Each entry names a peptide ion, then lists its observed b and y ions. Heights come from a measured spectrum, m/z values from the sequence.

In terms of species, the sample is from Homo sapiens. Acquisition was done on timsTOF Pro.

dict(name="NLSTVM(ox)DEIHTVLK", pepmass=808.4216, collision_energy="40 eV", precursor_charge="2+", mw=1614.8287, m_z=[228.134, 260.197, 315.166, 359.265, 416.214, 460.313, 515.282, 597.372, 710.456, 777.345, 839.499, 906.387, 954.525, 1019.471, 1101.561, 1200.629, 1257.578, 1301.677, 1388.709], height=[0.63, 0.47, 0.50, 0.34, 0.25, 1.00, 0.31, 0.32, 0.25, 0.25, 0.36, 0.14, 0.40, 0.46, 0.51, 0.14, 0.20, 0.05, 0.25], ion=["b2", "y2", "b3", "y3", "b4", "y4", "b5", "y5", "y6", "b7", "y7", "b8", "y8", "b9", "y9", "y10", "b11", "y11", "y12"])

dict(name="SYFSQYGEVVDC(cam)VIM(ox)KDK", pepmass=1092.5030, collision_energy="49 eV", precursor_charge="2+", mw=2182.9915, m_z=[390.235, 398.171, 485.203, 537.270, 613.262, 650.354, 749.423, 776.325, 833.346, 909.453, 962.389, 1024.480, 1061.457, 1123.549, 1160.526, 1275.553, 1408.681, 1534.652, 1571.744], height=[0.43, 0.93, 0.61, 1.00, 0.14, 0.88, 0.68, 0.16, 0.14, 0.68, 0.48, 0.62, 0.35, 0.94, 0.57, 0.16, 0.32, 1.00, 0.64], ion=["y3", "b3", "b4", "y4", "b5", "y5", "y6", "b6", "b7", "y7", "b8", "y8", "b9", "y9", "b10", "b11", "y12", "b13", "y13"])

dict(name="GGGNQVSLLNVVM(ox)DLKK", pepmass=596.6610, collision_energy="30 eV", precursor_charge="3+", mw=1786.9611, m_z=[275.208, 286.115, 375.215, 388.292, 414.173, 424.749, 481.771, 503.319, 513.242, 538.313, 594.855, 600.274, 638.371, 650.354, 687.905, 713.358, 749.423, 751.934, 808.956, 826.442, 837.466, 848.491, 940.485, 962.534, 1039.553, 1075.618, 1188.702, 1275.734, 1374.802], height=[0.22, 0.61, 0.11, 0.19, 0.37, 0.19, 0.19, 0.35, 0.24, 0.40, 0.32, 0.21, 0.89, 0.68, 0.65, 0.23, 1.00, 0.63, 0.11, 0.14, 0.21, 0.32, 0.22, 0.45, 0.11, 0.31, 0.05, 0.09, 0.12], ion=["y2", "b4", "y6²⁺", "y3", "b5", "y7²⁺", "y8²⁺", "y4", "b6", "y9²⁺", "y10²⁺", "b7", "y11²⁺", "y5", "y12²⁺", "b8", "y6", "y13²⁺", "y14²⁺", "b9", "y15²⁺", "y7", "b10", "y8", "b11", "y9", "y10", "y11", "y12"])

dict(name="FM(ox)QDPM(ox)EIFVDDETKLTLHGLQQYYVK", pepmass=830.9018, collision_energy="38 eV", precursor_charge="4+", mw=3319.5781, m_z=[246.181, 295.111, 409.245, 423.170, 538.197, 568.298, 572.308, 635.249, 700.366, 731.906, 782.285, 828.425, 846.478, 910.999, 911.327, 968.512, 998.531, 1026.026, 1036.963, 1075.560, 1149.094, 1171.480, 1248.674, 1270.158], height=[0.53, 0.40, 0.67, 0.38, 0.55, 0.79, 0.50, 0.34, 0.49, 0.62, 0.26, 0.53, 0.56, 1.00, 0.57, 0.34, 0.46, 0.61, 0.34, 0.56, 0.53, 0.20, 0.21, 0.18], ion=["y2", "b2", "y3", "b3", "b4", "y9²⁺", "y4", "b5", "y5", "y12²⁺", "b6", "y6", "y14²⁺", "y15²⁺", "b7", "y16²⁺", "y8", "y17²⁺", "b17²⁺", "y18²⁺", "y19²⁺", "b9", "y10", "y21²⁺"])

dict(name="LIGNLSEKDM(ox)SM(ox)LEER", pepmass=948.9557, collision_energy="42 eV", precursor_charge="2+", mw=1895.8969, m_z=[227.175, 304.162, 398.240, 433.204, 546.288, 598.356, 780.356, 855.493, 927.391, 1042.418, 1299.556], height=[0.68, 0.78, 0.67, 0.69, 0.39, 0.53, 1.00, 0.14, 0.36, 0.65, 0.49], ion=["b2", "y2", "b4", "y3", "y4", "b6", "y6", "b8", "y7", "y8", "y10"])

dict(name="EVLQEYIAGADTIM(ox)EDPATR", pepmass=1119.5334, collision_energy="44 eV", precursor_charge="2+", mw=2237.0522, m_z=[444.257, 470.261, 559.283, 599.304, 688.326, 762.367, 835.361, 875.451, 946.488, 1049.493, 1164.520, 1292.579, 1403.705], height=[1.00, 0.90, 0.56, 0.54, 0.54, 0.14, 0.39, 0.29, 0.14, 0.88, 0.33, 0.67, 0.58], ion=["y4", "b4", "y5", "b5", "y6", "b6", "y7", "b7", "b8", "y9", "y10", "y12", "b13"])